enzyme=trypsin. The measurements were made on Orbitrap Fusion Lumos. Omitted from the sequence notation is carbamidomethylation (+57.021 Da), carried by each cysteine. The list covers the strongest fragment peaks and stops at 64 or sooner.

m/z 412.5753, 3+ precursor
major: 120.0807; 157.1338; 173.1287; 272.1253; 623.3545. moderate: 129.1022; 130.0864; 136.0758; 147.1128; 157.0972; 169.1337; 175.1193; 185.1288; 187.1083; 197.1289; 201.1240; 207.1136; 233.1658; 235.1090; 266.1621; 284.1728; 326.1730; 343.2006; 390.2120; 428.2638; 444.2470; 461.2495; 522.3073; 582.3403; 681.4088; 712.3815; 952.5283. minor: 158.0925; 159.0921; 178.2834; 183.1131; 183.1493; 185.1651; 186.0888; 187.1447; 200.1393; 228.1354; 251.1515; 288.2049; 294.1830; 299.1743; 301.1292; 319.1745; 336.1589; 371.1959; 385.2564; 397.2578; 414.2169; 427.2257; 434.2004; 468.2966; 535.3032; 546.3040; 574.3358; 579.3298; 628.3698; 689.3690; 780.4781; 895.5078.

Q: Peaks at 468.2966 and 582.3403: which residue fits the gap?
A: With a residue mass of 114.0429, asparagine (N) matches the gap of 114.0437.

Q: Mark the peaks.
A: 147.1128 y1, 284.1728 y2, 397.2578 y3, 468.2966 y4, 582.3403 y5, 681.4088 y6, 780.4781 y7, 895.5078 y8, 952.5283 y9, 185.1288 b2, 129.1022 y1-H2O, 130.0864 y1-NH3, 266.1621 y2-H2O, 574.3358 y11-NH3++, 157.1338 a2, 272.1253 VGD internal, 299.1743 NAL internal, 371.1959 VGDV internal

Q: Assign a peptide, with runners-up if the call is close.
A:
* AIVGDVVNALHK (confident, 99%)